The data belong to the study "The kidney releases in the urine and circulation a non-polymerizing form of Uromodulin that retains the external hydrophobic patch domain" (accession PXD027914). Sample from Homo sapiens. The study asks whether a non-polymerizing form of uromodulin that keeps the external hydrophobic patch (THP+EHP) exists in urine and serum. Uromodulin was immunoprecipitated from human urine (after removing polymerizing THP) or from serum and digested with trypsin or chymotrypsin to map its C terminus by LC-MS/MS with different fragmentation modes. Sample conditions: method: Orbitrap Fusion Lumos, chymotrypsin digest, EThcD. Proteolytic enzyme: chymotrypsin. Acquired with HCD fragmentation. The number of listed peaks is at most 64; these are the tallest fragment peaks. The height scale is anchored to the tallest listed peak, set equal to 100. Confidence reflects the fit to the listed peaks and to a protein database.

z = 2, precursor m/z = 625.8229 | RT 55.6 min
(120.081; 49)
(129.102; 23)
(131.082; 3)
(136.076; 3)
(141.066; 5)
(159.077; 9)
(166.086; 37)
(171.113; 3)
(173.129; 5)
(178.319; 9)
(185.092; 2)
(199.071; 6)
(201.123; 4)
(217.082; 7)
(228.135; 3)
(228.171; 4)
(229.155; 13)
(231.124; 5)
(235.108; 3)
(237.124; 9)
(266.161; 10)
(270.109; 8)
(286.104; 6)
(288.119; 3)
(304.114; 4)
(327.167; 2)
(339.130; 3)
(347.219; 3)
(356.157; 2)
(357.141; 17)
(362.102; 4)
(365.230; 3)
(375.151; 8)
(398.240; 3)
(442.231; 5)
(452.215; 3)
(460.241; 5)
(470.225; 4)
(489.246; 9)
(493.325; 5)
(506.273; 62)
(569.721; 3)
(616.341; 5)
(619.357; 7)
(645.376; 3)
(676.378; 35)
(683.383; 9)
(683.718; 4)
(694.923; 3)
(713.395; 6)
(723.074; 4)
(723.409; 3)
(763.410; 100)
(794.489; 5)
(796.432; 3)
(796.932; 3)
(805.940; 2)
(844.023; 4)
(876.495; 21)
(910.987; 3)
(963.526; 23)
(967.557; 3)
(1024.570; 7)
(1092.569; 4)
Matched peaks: imm F (120.081), a2 (131.082), b2-H2O (141.066), b2 (159.077), y1 (166.086), internal GI (171.113), internal SI-CO (173.129), internal PS (185.092), internal SE-H2O (199.071), internal SI (201.123), internal SE (217.082), b3-H2O (270.109), internal SES-H2O (286.104), b3 (288.119), internal SES (304.114), b4-H2O (357.141), b4 (375.151), b5-H2O (470.225), y4-NH3 (489.246), y4 (506.273), y5 (619.357), y6 (676.378), y7 (763.410), y8 (876.495), y9 (963.526), y10 (1092.569)
Best match: ASESISGIPSRF
P(correct): 0.99
Formula: C54H87N15O19; Error: +0.8 ppm; Bond coverage: 8 of 11; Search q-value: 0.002; Observed mass: 1249.631 Da